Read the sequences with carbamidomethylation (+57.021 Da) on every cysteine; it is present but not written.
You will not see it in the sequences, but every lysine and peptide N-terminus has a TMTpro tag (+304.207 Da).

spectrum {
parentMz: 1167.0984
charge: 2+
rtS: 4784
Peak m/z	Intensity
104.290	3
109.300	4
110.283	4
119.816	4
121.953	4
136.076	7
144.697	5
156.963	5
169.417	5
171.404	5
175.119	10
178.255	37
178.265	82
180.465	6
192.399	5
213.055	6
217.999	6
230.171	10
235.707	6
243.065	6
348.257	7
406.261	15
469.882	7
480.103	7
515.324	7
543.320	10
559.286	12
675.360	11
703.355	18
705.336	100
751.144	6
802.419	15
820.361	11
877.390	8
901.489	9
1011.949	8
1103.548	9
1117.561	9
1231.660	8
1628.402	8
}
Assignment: THCVVSELIIGN(deam)GYYFR - secure, 99%
Modifications: deamidation on N12
Molecular formula: C100[13C]7H162N24[15N]2O30S
Precursor error: -1.0 ppm
Protein match: Myosin-binding protein C, cardiac-type (Mybpc3, O70468)
Stretches of unproven order: S6-E7, G13-F16
Labelled peaks:
136.076	imm Y
175.119	y1
406.261	b1
515.324	a2
543.320	b2
675.360	a3
703.355	b3
705.336	y5
802.419	b4
820.361	y6
877.390	y7
901.489	b5
1103.548	y9
1117.561	b7

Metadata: Biological source: Mus musculus. Sample details: material: heart. Enzyme: trypsin. MS2 spectra: HCD, acquired on Orbitrap Fusion Lumos.